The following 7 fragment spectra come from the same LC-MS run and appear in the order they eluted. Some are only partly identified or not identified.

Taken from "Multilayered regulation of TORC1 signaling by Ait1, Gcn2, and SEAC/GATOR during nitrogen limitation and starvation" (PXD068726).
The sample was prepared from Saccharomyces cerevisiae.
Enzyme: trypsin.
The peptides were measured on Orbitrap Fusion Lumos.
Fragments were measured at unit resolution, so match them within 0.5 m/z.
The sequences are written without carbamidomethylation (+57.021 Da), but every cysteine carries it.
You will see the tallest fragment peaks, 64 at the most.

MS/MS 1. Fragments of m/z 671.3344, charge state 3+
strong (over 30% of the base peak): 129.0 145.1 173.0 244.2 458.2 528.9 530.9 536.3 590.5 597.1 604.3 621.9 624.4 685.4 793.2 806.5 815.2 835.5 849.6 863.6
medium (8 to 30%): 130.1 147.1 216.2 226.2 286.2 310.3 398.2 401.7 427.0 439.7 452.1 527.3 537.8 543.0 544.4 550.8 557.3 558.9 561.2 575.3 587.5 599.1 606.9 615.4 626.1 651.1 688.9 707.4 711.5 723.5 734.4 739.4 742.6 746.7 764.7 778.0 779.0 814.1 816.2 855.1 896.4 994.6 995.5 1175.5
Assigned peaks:
mz,ion
147.1,y1 +K
244.2,y2 +P
739.4,y6
994.6,y9 +PSA
734.4,y13^2
778.0,y14^2 +S
863.6,y16^2 +TA
173.0,b2 +TA
286.2,b3 +I
458.2,b5 +TA
590.5,b17^3
129.0,y1-18
226.2,y2-18
896.4,y9-98
685.4,y13-98^2
527.3,b6-18
145.1,a2
Best match: TAITASSKEEPSAARTS[+79.9663]PK
Confidence: 0.85
Not ruled out: TAITASSKEEPSAART[+79.9663]SPK - 0.10
These differ only in where the modification sits.
PTMs: phosphorylation on S17
Theoretical neutral mass: 2010.9623 Da
Bonds covered: 8 of 18
Precursor neutral mass: 2010.981 Da

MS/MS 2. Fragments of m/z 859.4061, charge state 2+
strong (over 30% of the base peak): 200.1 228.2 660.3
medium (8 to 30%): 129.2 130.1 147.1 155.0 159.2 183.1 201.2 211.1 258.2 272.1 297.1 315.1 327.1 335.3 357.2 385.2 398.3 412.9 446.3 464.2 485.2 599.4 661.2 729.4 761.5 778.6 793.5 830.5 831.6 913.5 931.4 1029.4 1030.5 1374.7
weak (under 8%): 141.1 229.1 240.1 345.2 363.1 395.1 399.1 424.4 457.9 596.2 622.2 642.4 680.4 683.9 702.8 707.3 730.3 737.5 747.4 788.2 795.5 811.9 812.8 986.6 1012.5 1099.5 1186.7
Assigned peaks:
mz,ion
147.1,y1 +K
335.3,y3 +ST
464.2,y4 +E
660.3,y6 +PV
747.4,y7 +S
1029.4,y9 +TT[+79.9663]
228.2,b2 +NI
315.1,b3 +S
130.1,y1-17
446.3,y4-18
642.4,y6-18
729.4,y7-18
830.5,y8-98
931.4,y9-98
1012.5,y9-17
599.4,y11-18^2
793.5,y15-18^2
211.1,b2-17
297.1,b3-18
398.3,b4-18
485.2,b5-18
200.1,a2
661.2,y6+i
Best match: NISTSSVTT[+79.9663]SPVESTK
Confidence: 0.40
Not ruled out: NISTSSVT[+79.9663]TSPVESTK - 0.35; NISTSSVTTS[+79.9663]PVESTK - 0.20
These differ only in where the modification sits.
Precursor neutral mass: 1716.798 Da

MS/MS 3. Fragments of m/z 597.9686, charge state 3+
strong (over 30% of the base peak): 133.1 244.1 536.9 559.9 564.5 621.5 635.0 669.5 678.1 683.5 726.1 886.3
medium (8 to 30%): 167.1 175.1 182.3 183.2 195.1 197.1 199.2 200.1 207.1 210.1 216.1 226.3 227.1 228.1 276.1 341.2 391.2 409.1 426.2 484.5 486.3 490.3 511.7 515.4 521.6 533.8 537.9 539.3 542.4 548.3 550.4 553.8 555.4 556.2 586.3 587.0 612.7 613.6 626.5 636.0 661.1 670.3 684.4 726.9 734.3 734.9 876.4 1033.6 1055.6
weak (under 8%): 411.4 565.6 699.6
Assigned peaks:
mz,ion
175.1,y1 +R
486.3,y8^2
536.9,y9^2 +T
586.3,y10^2 +V
635.0,y11^2 +P
559.9,y14^3 +QLS[+79.9663]
244.1,b2 +DQ
669.5,y12-98^2
726.1,y13-98^2
227.1,b2-17
426.2,b4-98
216.1,a2
626.5,b11^2 or y11-17^2
Best match: DQLS[+79.9663]PVTTTNNLPRR
Confidence: 0.99
PTMs: phosphorylation on S4
Theoretical neutral mass: 1790.8676 Da
Bonds covered: 7 of 14
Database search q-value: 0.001
Precursor neutral mass: 1790.884 Da

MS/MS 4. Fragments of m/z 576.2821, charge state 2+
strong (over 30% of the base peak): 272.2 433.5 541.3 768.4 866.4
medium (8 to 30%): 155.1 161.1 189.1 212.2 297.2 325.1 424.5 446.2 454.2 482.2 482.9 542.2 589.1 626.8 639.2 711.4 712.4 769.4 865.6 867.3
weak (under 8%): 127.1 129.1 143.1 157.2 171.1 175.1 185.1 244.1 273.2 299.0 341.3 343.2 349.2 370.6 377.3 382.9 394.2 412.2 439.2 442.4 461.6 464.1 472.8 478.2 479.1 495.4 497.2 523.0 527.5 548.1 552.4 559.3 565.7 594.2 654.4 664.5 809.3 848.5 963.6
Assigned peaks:
mz,ion
175.1,y1 +R
272.2,y2 +P
439.2,y3 +S[+79.9663]
552.4,y4 +I
639.2,y5 +S
809.3,y7 +GL
866.4,y8 +G
963.6,y9 +P
482.2,y9^2
189.1,b2 +TS
343.2,b4 +PG
157.2,y1-18
341.3,y3-98
454.2,y4-98
541.3,y5-98
654.4,y6-98
711.4,y7-98
768.4,y8-98
848.5,y8-18
865.6,y9-98
171.1,b2-18
325.1,b4-18
495.4,b6-18
161.1,a2
433.5,y9-98^2 or y8^2
542.2,y5-98+i
712.4,y7-98+i
769.4,y8-98+i
867.3,y8+i
Best match: TSPGGLSIS[+79.9663]PR
Confidence: 0.99
PTMs: phosphorylation on S9
Theoretical neutral mass: 1150.5384 Da
Bonds covered: 8 of 10
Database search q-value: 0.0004
Precursor neutral mass: 1150.550 Da

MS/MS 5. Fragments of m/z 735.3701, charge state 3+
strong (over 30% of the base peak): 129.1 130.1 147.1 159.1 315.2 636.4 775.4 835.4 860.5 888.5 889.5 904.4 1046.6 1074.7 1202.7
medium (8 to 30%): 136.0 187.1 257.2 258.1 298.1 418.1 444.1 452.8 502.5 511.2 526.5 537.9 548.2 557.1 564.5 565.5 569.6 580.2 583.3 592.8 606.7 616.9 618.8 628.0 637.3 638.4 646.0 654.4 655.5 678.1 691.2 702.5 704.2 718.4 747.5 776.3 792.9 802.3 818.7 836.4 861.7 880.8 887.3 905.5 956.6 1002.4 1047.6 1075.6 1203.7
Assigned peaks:
mz,ion
147.1,y1 +K
637.3,y6
835.4,y8 +PT
1002.4,y9 +S[+79.9663]
880.8,y15^2
606.7,y16^3 +G
444.1,b4
775.4,b7 +IFA
888.5,b8 +L
1074.7,b9 +W
537.9,b9^2
1202.7,b10 +K
129.1,y1-18
452.8,y9-98^2
592.8,b10-18^2
636.4,b11-98^2
956.6,b17-18^2
258.1,y2-17 or a2
860.5,y16-98^2 or a8
159.1,imm W
776.3,b7+i
836.4,y8+i
889.5,b8+i
1075.6,b9+i
1203.7,b10+i
Best match: ERTGIFALWKS[+79.9663]PTSSSTQK
Confidence: 0.95
PTMs: phosphorylation on S11
Theoretical neutral mass: 2203.0674 Da
Bonds covered: 9 of 18
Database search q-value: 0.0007
Precursor neutral mass: 2203.088 Da

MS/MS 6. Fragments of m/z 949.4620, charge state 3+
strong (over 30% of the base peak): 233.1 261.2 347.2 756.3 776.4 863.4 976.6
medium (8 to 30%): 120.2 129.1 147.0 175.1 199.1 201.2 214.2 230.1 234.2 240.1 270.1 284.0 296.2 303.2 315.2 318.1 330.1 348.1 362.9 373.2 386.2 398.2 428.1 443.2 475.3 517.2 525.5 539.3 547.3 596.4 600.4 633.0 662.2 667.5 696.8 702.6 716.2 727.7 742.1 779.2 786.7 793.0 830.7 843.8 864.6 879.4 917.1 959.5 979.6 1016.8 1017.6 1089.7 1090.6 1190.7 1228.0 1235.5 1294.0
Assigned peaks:
mz,ion
147.0,y1 +K
347.2,y3 +SL
547.3,y5 +SI
662.2,y6 +D
776.4,y7 +N
863.4,y8 +S
976.6,y9 +L
1089.7,y10 +L
1190.7,y11 +T
696.8,y13^2 +NS
261.2,b2 +FL
879.4,b15^2
129.1,y1-18
233.1,a2
330.1,b3-18 or y3-17
443.2,b4-18 or y4-17
1294.0,b23^2 or y23^2
917.1,precursor-98^3
864.6,y8+i
1090.6,y10+i
Best match: FLSLENRSS[+79.9663]PDENSTLLSNDSISLK
Confidence: 0.65
Not ruled out: FLSLENRS[+79.9663]SPDENSTLLSNDSISLK - 0.15; FLSLENRSSPDENS[+79.9663]TLLSNDSISLK - 0.10; FLS[+79.9663]LENRSSPDENSTLLSNDSISLK - 0.05
These differ only in where the modification sits.
Precursor neutral mass: 2845.364 Da

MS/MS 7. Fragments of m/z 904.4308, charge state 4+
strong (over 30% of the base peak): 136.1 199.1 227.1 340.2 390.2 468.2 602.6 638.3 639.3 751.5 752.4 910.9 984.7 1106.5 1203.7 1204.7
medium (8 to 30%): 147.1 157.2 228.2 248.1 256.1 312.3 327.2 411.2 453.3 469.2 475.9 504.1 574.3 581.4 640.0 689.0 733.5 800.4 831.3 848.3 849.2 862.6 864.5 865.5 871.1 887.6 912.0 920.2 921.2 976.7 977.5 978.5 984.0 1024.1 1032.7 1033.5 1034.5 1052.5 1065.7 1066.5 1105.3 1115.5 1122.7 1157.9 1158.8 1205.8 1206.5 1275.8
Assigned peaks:
mz,ion
147.1,y1 +K
248.1,y2 +T
411.2,y3 +Y
468.2,y4 +G
581.4,y5 +L
638.3,y6 +G
751.5,y7 +L
864.5,y8 +L
977.5,y9 +L
1106.5,y10 +E
1203.7,y11 +P
602.6,y11^2
848.3,b7
910.9,b15-18^2
984.0,b17-98^2
1065.7,b18-98^2
1157.9,b20-98^2
733.5,y7-18 or b6
1206.5,b20^2 or b21-98^2
136.1,imm Y
865.5,y8+i
1204.7,y11+i
Best match: LNM[+15.9949]KDDDKTDTFCGT[+79.9663]PEYLAPELLLGLGYTK
Confidence: 0.70
Not ruled out: LNM[+15.9949]KDDDKTDT[+79.9663]FCGTPEYLAPELLLGLGYTK - 0.15; LNM[+15.9949]KDDDKT[+79.9663]DTFCGTPEYLAPELLLGLGYTK - 0.10
These differ only in where the modification sits.
Precursor neutral mass: 3613.694 Da